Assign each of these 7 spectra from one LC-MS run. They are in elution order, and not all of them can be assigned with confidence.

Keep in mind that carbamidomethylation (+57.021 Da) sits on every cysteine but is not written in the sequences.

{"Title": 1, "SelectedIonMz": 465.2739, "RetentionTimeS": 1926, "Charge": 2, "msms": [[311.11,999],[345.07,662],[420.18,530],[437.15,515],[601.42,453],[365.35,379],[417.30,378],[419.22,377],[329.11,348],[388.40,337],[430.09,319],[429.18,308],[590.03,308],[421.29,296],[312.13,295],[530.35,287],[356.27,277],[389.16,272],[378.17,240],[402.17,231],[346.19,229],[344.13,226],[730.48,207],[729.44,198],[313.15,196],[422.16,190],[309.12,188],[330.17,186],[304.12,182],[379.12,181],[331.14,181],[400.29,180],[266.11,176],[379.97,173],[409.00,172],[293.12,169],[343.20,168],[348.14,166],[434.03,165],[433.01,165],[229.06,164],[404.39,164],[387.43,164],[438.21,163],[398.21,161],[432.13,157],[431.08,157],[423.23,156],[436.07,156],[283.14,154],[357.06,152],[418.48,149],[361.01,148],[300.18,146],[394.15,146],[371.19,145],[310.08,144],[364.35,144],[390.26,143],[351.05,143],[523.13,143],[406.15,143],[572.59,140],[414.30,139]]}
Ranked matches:
  LSQALIER 99%
Fragment ions: [(304.12, "y2"), (311.11, "b3-H2O"), (329.11, "b3"), (365.35, "y6 2+"), (417.30, "y3"), (418.48, "y3 iso1"), (530.35, "y4"), (601.42, "y5"), (729.44, "y6")]

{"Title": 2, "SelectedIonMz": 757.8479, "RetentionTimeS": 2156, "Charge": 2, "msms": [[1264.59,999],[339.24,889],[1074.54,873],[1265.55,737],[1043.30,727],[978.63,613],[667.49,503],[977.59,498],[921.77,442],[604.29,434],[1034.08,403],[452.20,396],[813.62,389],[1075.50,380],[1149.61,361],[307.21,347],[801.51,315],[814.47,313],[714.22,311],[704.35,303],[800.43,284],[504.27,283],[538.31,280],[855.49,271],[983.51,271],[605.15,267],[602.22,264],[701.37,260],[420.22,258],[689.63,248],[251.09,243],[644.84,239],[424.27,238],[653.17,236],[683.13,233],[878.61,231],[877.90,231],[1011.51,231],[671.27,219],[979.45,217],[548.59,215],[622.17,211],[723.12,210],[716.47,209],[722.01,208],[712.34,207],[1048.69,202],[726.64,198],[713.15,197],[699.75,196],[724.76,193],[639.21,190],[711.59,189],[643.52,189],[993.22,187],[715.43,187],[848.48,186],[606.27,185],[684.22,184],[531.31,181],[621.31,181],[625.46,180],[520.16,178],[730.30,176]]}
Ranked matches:
  HIDTAYFYNNEK 99%
Fragment ions: [(251.09, "b2"), (504.27, "y4"), (538.31, "b5"), (667.49, "y5"), (689.63, "y11 2+"), (701.37, "b6"), (814.47, "y6"), (848.48, "b7"), (977.59, "y7"), (983.51, "a8"), (1011.51, "b8"), (1048.69, "y8"), (1149.61, "y9"), (1264.59, "y10"), (1265.55, "y10 iso1")]

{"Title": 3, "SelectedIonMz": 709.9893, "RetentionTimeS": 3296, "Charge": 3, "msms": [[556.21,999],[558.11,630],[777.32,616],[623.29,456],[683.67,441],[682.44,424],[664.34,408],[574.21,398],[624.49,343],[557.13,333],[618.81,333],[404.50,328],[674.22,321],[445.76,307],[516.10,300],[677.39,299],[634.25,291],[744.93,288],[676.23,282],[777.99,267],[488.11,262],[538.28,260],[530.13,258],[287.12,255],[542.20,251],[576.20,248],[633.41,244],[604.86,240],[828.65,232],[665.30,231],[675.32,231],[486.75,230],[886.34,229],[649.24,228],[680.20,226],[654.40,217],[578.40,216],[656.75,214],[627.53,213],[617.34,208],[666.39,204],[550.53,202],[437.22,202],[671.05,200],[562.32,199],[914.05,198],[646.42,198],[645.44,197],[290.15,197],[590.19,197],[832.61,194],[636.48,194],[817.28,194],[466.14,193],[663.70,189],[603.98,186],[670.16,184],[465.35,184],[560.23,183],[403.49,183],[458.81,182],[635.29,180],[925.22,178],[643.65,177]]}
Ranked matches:
  SGAAASMPGMM[Oxidation]DTVLNLGM[Oxidation]NK 60%
  SGAAASMPGM[Oxidation]MDTVLNLGM[Oxidation]NK 20%
  SGAAASMPGM[Oxidation]M[Oxidation]DTVLNLGMNK 10%
The site of the modification is ambiguous.
Fragment ions for the leading candidate: [(287.12, "b4"), (465.35, "y4"), (562.32, "b12 2+"), (576.20, "b7"), (578.40, "y5"), (634.25, "y11 2+"), (777.32, "y14 2+"), (832.61, "b17 2+")]

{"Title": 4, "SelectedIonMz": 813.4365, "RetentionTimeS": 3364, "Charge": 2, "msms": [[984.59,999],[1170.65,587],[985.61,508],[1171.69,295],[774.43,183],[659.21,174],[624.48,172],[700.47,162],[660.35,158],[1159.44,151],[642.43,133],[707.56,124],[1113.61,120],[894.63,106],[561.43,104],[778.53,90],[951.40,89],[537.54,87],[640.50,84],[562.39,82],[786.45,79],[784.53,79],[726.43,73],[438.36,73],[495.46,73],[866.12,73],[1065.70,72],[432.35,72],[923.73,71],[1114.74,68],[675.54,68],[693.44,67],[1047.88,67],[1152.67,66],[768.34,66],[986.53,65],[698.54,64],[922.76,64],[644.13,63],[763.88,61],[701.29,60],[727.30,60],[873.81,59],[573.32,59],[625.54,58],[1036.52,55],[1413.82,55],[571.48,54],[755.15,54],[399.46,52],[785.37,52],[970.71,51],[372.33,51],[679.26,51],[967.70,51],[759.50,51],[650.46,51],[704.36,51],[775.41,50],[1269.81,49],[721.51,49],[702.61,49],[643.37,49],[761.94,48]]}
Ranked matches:
  VLGSVGEPINVEAWR 99%
Fragment ions: [(432.35, "y3"), (438.36, "b5-H2O"), (495.46, "b6-H2O"), (561.43, "y4"), (624.48, "b7-H2O"), (625.54, "b7-H2O iso1"), (642.43, "b7"), (660.35, "y5"), (707.56, "y13 2+"), (721.51, "b8-H2O"), (774.43, "y6"), (775.41, "y6 iso1"), (984.59, "y8"), (985.61, "y8 iso1"), (1065.70, "b11"), (1113.61, "y9"), (1114.74, "y9 iso1"), (1152.67, "y10-H2O"), (1170.65, "y10"), (1171.69, "y10 iso1"), (1269.81, "y11"), (1413.82, "y13")]

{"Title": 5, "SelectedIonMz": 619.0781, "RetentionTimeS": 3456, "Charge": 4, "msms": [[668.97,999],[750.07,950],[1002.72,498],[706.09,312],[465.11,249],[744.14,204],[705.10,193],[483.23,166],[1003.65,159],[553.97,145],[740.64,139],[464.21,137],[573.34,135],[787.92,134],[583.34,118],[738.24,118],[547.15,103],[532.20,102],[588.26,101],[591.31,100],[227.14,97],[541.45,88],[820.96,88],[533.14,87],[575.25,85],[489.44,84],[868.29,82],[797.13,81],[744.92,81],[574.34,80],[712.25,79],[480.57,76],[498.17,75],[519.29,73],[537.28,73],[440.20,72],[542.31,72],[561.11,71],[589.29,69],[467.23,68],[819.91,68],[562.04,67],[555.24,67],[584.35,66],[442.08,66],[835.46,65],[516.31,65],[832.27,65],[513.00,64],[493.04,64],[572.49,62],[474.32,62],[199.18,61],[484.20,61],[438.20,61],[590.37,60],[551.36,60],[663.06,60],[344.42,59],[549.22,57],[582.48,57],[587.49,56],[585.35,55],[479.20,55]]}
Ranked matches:
  IINEPTAAAIAYGLDKVEDGKER 90%
Fragment ions: [(199.18, "a2"), (227.14, "b2"), (489.44, "y4"), (668.97, "y19 3+"), (705.10, "y12 2+"), (706.09, "y20-H2O 3+ or y20-NH3 3+"), (740.64, "y13 2+"), (750.07, "y21 3+"), (797.13, "y14 2+"), (868.29, "y16 2+"), (1002.72, "y19 2+")]

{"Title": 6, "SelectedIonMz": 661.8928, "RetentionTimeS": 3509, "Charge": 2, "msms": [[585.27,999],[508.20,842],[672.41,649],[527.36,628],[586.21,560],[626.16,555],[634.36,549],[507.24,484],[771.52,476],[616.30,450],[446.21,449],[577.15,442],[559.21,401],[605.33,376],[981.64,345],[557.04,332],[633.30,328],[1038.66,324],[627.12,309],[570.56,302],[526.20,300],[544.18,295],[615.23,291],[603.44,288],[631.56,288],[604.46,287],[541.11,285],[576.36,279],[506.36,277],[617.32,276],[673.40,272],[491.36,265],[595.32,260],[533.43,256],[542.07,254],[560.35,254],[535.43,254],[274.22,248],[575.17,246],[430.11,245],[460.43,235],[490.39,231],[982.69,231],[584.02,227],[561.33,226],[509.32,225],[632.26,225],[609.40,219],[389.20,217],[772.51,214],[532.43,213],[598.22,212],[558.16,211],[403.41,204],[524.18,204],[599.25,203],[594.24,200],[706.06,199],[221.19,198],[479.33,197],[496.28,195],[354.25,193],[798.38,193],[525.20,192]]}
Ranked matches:
  AVNGPLVILGDVR 99%
Fragment ions: [(274.22, "y2"), (389.20, "y3"), (446.21, "y4"), (491.36, "y9 2+"), (559.21, "y5"), (577.15, "y11 2+"), (634.36, "b7-NH3"), (672.41, "y6"), (673.40, "y6 iso1"), (771.52, "y7"), (772.51, "y7 iso1"), (981.64, "y9"), (982.69, "y9 iso1"), (1038.66, "y10")]

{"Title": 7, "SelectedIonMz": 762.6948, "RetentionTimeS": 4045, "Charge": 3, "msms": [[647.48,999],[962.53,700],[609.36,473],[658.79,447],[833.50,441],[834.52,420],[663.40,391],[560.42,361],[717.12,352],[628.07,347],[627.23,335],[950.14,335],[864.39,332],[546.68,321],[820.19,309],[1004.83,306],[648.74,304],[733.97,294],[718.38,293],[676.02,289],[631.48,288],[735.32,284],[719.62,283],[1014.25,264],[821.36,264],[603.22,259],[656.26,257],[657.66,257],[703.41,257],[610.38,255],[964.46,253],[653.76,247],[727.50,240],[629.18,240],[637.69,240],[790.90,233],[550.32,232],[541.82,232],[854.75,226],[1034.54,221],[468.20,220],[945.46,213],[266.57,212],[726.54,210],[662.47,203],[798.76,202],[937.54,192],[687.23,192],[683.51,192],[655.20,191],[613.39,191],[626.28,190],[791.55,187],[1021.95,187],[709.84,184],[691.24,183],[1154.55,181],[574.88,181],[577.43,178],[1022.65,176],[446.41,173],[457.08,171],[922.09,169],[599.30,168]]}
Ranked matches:
  DGAGSATLSMAYAGAEWSNSVLK 90%
Fragment ions: [(446.41, "y4"), (560.42, "y5"), (627.23, "b14 2+"), (647.48, "y6"), (718.38, "b16-H2O 2+"), (727.50, "b16 2+"), (820.19, "b17 2+"), (833.50, "y7"), (950.14, "y18 2+"), (962.53, "y8 or b11"), (964.46, "b20 2+"), (1014.25, "b21 2+"), (1021.95, "y20 2+")]

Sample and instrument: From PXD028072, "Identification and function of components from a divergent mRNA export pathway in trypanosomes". Material from Trypanosoma cruzi Dm28c was analysed. Sample details: strain: Dm28c; genotype: wild type. The digesting enzyme was trypsin. Run on LTQ Orbitrap XL ETD. The fragment scans are low resolution (about ±0.5 m/z).